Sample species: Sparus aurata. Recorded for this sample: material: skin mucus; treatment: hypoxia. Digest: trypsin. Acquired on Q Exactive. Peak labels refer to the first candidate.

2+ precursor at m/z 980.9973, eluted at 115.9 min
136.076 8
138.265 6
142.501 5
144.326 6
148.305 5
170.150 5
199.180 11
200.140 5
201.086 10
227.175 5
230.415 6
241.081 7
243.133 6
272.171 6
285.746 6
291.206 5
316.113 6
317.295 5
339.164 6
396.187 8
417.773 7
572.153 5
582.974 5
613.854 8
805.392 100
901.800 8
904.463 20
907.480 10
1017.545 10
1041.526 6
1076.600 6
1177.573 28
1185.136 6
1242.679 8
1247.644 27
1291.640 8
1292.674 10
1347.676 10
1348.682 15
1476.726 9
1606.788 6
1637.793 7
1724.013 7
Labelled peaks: 805.392 is y8, 904.463 is y9, 1017.545 is y10, 1177.573 is y11, 1347.676 is y13, 1476.726 is y14, 227.175 is b2, 199.180 is a2, 243.133 is int LE, 316.113 is int EEG, 1348.682 is y13 M+1
Best match: LLEEEGIC[+57.0215]LVPGSGFGQR 90%
Monoisotopic mass: 1959.9724 Da
Matched intensity: 49%
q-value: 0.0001
Observed mass: 1959.980 Da
Order not fixed by the main ion series: G6-I7, P11-R18